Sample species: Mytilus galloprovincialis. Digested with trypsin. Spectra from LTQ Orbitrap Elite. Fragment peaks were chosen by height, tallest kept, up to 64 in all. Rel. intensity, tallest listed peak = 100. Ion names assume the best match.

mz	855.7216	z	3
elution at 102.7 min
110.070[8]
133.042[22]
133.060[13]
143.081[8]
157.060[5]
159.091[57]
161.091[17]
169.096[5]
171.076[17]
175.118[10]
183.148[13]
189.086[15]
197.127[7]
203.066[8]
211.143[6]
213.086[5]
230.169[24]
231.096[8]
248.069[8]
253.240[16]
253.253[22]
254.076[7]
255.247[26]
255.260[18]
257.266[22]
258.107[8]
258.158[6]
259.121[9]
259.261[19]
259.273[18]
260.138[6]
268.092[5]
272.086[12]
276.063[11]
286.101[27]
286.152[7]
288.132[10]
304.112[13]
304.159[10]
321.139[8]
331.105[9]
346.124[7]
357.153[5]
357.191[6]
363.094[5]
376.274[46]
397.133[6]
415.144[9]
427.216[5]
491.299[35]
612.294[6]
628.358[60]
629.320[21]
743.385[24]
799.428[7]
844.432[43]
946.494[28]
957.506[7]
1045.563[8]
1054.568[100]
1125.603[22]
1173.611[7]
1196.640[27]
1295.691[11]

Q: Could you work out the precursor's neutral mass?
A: The neutral mass is 2564.143 Da, from (m/z − 1.00728) × 3.

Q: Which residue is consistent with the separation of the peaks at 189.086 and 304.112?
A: Gap 115.026: aspartate (D), residue mass 115.027.

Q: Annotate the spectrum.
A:
376.274  y1
491.299  y2
628.358  y3
743.385  y4
844.432  y5
957.506  y6
1054.568  y7
1125.603  y8
1196.640  y9
189.086  b2
304.112  b3
171.076  b2-H2O
286.101  b3-H2O
161.091  a2
143.081  internal AA
169.096  internal AP
183.148  internal PI-CO
203.066  internal SD
211.143  internal PI
213.086  internal TE-H2O
231.096  internal TE
248.069  internal C(cam)S
258.158  internal WV-CO
260.138  internal TW-CO
276.063  internal DC(cam)
286.152  internal WV
288.132  internal TW
346.124  internal TED
357.191  internal WVA
363.094  internal SDC(cam)
427.216  internal PITD
110.070  immonium H
133.042  immonium C(cam)
159.091  immonium W
230.169  cleaved tag

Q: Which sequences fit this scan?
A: {"TSDC(cam)STEDSTWVAAPITDHDK(tmt)": 0.99}

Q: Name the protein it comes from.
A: Sialate O-acetylesterase (MGAL_10B088044, A0A8B6FQ59), residues 454 to 474.

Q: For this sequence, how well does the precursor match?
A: By calculation the m/z is 855.7253, which means an error of -4.3 ppm.